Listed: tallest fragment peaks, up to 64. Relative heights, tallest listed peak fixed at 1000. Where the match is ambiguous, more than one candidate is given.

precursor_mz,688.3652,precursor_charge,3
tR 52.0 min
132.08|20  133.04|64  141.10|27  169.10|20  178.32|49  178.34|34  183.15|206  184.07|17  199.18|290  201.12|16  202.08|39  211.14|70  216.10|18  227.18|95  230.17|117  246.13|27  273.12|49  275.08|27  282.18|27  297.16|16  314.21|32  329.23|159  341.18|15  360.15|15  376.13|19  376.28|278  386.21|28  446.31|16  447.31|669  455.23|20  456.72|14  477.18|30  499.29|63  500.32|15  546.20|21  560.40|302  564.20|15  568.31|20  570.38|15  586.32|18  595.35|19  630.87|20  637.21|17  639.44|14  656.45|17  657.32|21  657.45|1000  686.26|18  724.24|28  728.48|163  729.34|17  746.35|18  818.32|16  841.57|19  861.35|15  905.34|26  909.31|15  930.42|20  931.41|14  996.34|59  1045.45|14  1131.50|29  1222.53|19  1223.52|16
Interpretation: IISNASC(cam)TTNC(cam)LAPLAK(tmt)
Probability correct: 99%
Molecular formula: C84[13C]4H152N23[15N]O28S2
Calculated mass: 2062.0754 Da
Error: -0.8 ppm
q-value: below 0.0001
Protein's organism: Homo sapiens
Precursor neutral mass: 2062.074 Da
Order not fixed by the main ion series: N4-A5, T8-C11
Annotated peaks:
- 133.04: immonium C(cam)
- 141.10: int(AP-CO)
- 169.10: int(AP)
- 183.15: int(PL-CO)
- 184.07: int(SN-H2O)
- 199.18: a2
- 201.12: int(IS)
- 202.08: int(SN)
- 211.14: int(PL)
- 216.10: int(TN)
- 227.18: b2
- 230.17: tag ion
- 273.12: int(SNA)
- 275.08: int(NC(cam))
- 282.18: int(LAP)
- 314.21: b3
- 329.23: y4++
- 360.15: int(SNAS)
- 376.13: int(TNC(cam))
- 376.28: y1
- 386.21: int(ISNA)
- 447.31: y2
- 477.18: int(C(cam)TTN)
- 499.29: b5
- 560.40: y3
- 568.31: b6-H2O
- 586.32: b6
- 639.44: y4-H2O
- 657.45: y4
- 728.48: y5
- 746.35: b7
- 841.57: y6
- 1045.45: b10-NH3

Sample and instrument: The sample derives from Homo sapiens. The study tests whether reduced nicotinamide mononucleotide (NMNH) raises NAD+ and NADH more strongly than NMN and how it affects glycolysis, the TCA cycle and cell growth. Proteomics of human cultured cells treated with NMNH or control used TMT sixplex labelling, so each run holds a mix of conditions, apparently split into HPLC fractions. Sample details: material: cultured cells. Protein digestion was performed with trypsin. Instrument and fragmentation method: Orbitrap Fusion Lumos, HCD.